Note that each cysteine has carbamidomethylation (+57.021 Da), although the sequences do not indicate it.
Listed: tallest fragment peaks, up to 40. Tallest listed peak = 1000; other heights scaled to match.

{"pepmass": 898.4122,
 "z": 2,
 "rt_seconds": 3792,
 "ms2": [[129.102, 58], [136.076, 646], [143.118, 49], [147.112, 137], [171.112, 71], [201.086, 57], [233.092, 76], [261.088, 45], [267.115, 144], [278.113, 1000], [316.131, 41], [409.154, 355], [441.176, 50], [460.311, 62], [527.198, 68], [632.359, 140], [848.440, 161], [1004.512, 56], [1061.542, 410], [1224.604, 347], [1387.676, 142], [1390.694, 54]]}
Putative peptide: YNMYYGGVTDGDTIVK (near certain, 99%)
Modified residues: none; Chemical formula: C80H118N18O27S; Calculated mass: 1794.8135 Da; Bonds covered: 9 of 15; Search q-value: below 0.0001; Precursor neutral mass: 1794.810 Da; Stretches of unproven order: Y1-N2, G7-V8, T9-D10, G11-D12, T13-V15
Fragment matches: 129.102 y1-H2O; 136.076 immonium Y; 147.112 y1; 261.088 b2-NH3; 278.113 b2; 409.154 b3; 441.176 int YYGG; 460.311 y4; 632.359 y6; 848.440 y8; 1004.512 y10; 1061.542 y11; 1224.604 y12; 1387.676 y13

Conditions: Sample from Microbacterium sp. The sample: strain: HG3. Digestion of the proteins employed trypsin. Data were collected on Q Exactive HF.